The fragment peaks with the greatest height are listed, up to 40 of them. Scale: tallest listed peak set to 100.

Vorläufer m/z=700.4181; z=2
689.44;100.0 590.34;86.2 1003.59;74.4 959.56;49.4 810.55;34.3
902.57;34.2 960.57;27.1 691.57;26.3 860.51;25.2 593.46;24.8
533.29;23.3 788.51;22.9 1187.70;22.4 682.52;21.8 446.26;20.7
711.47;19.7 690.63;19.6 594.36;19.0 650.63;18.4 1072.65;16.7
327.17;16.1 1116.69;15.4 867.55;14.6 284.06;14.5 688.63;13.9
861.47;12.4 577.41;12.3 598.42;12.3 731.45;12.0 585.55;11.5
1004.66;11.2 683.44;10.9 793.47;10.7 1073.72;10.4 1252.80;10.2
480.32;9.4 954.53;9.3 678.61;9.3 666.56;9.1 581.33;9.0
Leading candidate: TLAIVNVVGSSIAR, probability 99%
Elemental formula: C61H110N18O19 | Intensity explained: 50% | Cleavages seen: 7 of 13 | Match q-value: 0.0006 | Source protein: Glutamine--fructose-6-phosphate aminotransferase [isomerizing] (glmS, C0EX68) | Organism: Anaerobutyricum hallii | Neutral mass: 1398.822 Da | Residues the ladder does not order: T1-L2, A3-V5, S11-R14
Annotated peaks:
- 446.26: y4
- 480.32: b5-H2O
- 533.29: y5
- 590.34: y6
- 593.46: y12 2+
- 689.44: y7
- 690.63: y7 isotope
- 691.57: precursor-H2O 2+
- 711.47: b7
- 788.51: y8
- 793.47: b8-NH3
- 810.55: b8
- 867.55: b9
- 902.57: y9
- 954.53: b10

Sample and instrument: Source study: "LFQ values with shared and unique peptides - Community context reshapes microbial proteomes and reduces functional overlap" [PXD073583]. Recorded for this sample: medium: YCFA medium. Digestion was done with trypsin. Spectra were acquired by CID fragmentation. Fragment m/z values are accurate only to about 0.5.